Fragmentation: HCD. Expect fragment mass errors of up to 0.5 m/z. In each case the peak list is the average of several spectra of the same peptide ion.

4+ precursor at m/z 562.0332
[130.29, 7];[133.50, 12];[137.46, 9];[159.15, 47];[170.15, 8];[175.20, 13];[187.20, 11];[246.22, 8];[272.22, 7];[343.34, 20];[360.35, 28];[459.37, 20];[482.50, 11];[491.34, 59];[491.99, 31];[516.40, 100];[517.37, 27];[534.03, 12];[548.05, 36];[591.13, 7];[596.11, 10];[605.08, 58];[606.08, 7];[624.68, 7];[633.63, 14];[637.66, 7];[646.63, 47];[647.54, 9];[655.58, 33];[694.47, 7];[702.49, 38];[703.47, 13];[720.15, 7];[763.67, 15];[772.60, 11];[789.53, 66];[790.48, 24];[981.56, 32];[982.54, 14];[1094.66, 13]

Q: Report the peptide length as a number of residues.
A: The peptide has 20 residues.

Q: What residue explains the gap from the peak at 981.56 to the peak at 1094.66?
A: The distance between the peaks is 113.10, which fits the residue mass of leucine or isoleucine (L/I), 113.08.

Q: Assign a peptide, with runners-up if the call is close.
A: LTGRHETADINTFSWGVANR
P(correct): 0.99

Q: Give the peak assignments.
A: 159.15 [Imm-W], 175.20 [y1], 187.20 [a2], 343.34 [y3-NH3], 360.35 [y3], 459.37 [y4], 482.50 [b9-H2O²⁺], 491.34 [b9²⁺], 516.40 [y5], 517.37 [y5 M+1], 548.05 [b10²⁺], 596.11 [b11-H2O²⁺], 605.08 [b11²⁺], 646.63 [b12-H2O²⁺], 655.58 [b12²⁺], 694.47 [b6], 702.49 [y6], 703.47 [y6 M+1], 720.15 [b13-H2O²⁺], 763.67 [b14-H2O²⁺], 772.60 [b14²⁺], 789.53 [y7], 790.48 [y7 M+1], 981.56 [b9], 982.54 [b9 M+1], 1094.66 [b10]

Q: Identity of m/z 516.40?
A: m/z 516.40 is assigned as y5, that is, the last 5 residues (GVANR), charge 1+.

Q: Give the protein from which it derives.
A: Glutamine synthetase root isozyme 3 (GLN4, P38561), residues 292 to 311; it is shared, with other genes numbering 1.

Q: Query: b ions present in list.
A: b6, b9, b10, b11, b12 and b14.

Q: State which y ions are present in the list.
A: y1, y3, y4, y5, y6 and y7.